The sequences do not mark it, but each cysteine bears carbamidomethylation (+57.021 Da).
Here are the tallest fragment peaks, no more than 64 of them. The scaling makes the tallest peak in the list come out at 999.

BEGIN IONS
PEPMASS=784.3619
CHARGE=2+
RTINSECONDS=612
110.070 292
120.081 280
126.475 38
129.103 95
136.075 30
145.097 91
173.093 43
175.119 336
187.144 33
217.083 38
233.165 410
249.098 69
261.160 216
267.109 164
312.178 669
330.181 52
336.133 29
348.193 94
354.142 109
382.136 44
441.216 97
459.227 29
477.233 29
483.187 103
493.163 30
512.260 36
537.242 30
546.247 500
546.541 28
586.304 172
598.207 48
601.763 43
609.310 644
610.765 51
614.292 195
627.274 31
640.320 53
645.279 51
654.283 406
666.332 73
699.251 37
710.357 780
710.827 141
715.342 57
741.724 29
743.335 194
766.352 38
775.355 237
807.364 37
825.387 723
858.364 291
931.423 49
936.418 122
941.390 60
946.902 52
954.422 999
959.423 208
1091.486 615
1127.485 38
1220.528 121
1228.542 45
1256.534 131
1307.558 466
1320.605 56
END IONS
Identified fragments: 175.119 is y1, 312.178 is y2, 441.216 is y3, 512.260 is y4, 609.310 is y5, 710.357 is y6, 825.387 is y7, 954.422 is y8, 1091.486 is y9, 546.247 is y9^2, 1220.528 is y10, 610.765 is y10^2, 1307.558 is y11, 654.283 is y11^2, 710.827 is y12^2, 261.160 is b2, 348.193 is b3, 477.233 is b4, 614.292 is b5, 743.335 is b6, 858.364 is b7, 1256.534 is b11, 936.418 is y8-H2O, 537.242 is y9-H2O^2, 601.763 is y10-H2O^2, 645.279 is y11-H2O^2, 330.181 is b3-H2O, 459.227 is b4-H2O, 941.390 is b8-H2O, 233.165 is a2, 715.342 is a6, 1228.542 is a11, 775.355 is precursor-H2O^2, 217.083 is internal SE, 249.098 is internal EH-H2O, 267.109 is internal EH, 354.142 is internal SEH, 382.136 is internal HED, 483.187 is internal SEHE, 110.070 is immonium H, 120.081 is immonium F
Best match: FLSEHEDTPAEHR
Estimated confidence: firm, 99%
Elemental formula: C67H98N20O24
Monoisotopic mass: 1566.7063 Da
Precursor mass error: +1.9 ppm
Explained intensity: 88%
Backbone bonds with an ion: 12 of 12

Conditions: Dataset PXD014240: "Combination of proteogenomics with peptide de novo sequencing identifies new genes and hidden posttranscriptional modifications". Sample: Sordaria macrospora. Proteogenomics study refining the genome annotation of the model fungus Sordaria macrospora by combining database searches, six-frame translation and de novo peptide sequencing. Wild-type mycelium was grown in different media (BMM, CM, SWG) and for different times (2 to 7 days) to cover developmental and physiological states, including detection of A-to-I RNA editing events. Sample details: strain: R19027 (wild type); genotype: wild type; genome: PRJNA391581; material: mycelium; time: 7 days; medium: BMM liquid medium; method: trypsin digestion, pH 8. Peptides were generated by digestion with trypsin.